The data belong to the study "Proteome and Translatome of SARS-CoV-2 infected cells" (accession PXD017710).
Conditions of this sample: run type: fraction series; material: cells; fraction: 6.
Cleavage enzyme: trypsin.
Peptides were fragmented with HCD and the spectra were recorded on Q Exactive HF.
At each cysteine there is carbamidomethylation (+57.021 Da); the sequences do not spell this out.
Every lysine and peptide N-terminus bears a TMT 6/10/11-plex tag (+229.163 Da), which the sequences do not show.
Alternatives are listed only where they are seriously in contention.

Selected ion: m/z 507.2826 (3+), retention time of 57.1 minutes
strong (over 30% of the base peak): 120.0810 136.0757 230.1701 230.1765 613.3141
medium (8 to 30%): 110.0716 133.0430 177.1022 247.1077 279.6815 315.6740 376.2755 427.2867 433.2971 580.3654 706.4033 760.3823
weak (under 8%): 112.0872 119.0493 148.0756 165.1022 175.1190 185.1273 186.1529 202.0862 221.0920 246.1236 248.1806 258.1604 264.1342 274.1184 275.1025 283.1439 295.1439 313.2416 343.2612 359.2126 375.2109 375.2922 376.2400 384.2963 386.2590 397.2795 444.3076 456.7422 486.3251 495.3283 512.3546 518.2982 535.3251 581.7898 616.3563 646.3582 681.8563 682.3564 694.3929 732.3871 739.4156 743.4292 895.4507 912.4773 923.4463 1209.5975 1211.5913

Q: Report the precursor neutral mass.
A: The expression (m/z − 1.00728) × 3 evaluates to 1518.826 Da.

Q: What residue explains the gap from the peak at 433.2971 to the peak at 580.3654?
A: For a gap of 147.0683, the match is phenylalanine (F), with residue mass 147.0684.

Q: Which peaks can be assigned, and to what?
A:
120.0810 → Imm-F
136.0757 → Imm-Y
230.1701 → tag ion
613.3141 → b3-NH3
433.2971 → y2
315.6740 → b3++
580.3654 → y3
760.3823 → b4-NH3
376.2755 → y1
359.2126 → b1
923.4463 → b5-NH3
743.4292 → y4
258.1604 → b2++
112.0872 → Imm-R-NH3

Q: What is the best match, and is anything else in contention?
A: ERDFYFGK [99%]

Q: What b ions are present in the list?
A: b1, b2 and b3.